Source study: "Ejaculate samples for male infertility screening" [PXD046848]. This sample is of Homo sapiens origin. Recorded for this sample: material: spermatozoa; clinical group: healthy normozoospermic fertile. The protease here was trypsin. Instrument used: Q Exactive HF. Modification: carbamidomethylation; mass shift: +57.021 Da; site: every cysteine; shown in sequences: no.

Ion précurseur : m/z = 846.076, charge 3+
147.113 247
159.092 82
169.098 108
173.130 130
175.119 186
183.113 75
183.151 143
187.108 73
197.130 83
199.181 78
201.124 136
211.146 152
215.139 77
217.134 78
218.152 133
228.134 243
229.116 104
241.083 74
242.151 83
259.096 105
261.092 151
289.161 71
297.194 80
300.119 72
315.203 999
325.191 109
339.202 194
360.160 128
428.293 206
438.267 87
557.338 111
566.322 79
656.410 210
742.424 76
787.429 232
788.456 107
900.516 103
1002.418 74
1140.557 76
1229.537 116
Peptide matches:
#1 INPLQM[Oxidation]EEEEFMEIMVEIPAK - 70%
#2 INPLQMEEEEFM[Oxidation]EIMVEIPAK - 30%
Same sequence; the site is what is uncertain.
Neutral mass: 2535.206 Da
Labelled peaks, assuming the first:
- y1, 147.113
- int. PA, 169.098
- int. PL-CO, 183.151
- y2-NH3, 201.124
- int. PL, 211.146
- y2, 218.152
- b2, 228.134
- int. VE, 229.116
- int. LQ, 242.151
- int. ME, 261.092
- a3, 297.194
- y3, 315.203
- b3, 325.191
- int. PLQ, 339.202
- int. MVE, 360.160
- y4, 428.293
- b4, 438.267
- y5, 557.338
- b5, 566.322
- y6, 656.410
- y7, 787.429
- y8, 900.516
- b10, 1229.537